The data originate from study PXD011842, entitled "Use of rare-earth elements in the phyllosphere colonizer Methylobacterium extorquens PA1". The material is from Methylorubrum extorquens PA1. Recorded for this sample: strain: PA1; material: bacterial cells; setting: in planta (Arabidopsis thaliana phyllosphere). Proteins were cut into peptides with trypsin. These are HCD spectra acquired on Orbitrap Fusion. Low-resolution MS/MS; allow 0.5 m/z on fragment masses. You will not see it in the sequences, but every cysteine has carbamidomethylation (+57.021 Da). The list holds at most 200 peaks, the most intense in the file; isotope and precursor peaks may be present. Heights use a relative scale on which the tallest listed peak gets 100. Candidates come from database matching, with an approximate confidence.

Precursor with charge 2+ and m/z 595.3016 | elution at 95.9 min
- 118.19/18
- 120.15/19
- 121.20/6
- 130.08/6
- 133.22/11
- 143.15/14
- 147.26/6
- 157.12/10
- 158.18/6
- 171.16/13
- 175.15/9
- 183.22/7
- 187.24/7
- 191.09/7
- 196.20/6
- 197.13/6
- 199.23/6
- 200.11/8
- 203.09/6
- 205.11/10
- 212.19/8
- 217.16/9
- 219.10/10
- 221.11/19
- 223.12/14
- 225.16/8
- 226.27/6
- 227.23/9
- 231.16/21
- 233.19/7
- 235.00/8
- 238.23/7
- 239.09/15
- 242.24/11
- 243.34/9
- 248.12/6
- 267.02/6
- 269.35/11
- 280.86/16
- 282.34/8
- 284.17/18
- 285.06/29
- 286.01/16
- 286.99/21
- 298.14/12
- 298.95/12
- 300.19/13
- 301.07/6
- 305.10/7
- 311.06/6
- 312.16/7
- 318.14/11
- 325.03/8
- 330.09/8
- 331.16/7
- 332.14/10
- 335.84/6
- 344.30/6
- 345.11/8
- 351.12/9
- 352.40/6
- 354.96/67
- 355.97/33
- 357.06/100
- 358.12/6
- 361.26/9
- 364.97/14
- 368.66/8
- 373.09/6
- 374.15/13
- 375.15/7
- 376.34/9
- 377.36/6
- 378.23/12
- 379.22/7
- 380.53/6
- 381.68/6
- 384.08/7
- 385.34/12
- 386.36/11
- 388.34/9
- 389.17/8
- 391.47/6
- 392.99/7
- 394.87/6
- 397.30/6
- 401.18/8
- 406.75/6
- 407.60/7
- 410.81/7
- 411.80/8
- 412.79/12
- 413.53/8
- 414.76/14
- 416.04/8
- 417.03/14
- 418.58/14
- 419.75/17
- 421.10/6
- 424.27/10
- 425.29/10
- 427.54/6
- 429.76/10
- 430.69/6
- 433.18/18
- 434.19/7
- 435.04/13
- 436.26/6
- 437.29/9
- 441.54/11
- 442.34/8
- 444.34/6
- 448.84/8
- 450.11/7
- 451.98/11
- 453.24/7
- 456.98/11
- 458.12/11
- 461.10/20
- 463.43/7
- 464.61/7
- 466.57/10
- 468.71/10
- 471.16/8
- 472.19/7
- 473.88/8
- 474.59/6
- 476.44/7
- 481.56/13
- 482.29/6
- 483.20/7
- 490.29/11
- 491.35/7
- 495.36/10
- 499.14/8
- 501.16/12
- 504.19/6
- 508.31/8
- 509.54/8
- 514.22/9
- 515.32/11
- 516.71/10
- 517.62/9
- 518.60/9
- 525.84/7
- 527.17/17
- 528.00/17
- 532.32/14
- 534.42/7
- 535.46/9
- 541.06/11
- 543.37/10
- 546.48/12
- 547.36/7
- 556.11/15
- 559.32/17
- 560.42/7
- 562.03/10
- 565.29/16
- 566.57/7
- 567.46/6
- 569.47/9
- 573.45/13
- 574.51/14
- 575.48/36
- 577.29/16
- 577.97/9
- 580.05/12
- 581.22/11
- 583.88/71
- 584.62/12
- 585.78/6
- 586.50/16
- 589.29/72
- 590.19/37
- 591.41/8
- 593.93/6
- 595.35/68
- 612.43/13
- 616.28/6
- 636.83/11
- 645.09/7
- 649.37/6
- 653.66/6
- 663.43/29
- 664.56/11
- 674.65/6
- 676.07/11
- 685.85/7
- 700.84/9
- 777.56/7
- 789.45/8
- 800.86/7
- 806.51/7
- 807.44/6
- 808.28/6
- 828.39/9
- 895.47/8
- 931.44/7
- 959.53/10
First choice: GLIENPM(+15.99)GMLV
Confidence in the match: 45%
Alternative assignments: GLIENPMGM(+15.99)LV (40%)
These differ only in where the modification sits.
Neutral mass: 1188.589 Da
Peak labels for the first candidate: [(118.19, "y1"), (143.15, "a2"), (171.16, "b2"), (231.16, "y2"), (284.17, "b3"), (527.17, "b5"), (586.50, "parent-H2O++"), (663.43, "y6"), (664.56, "y6 M+1"), (828.39, "b8"), (959.53, "b9")]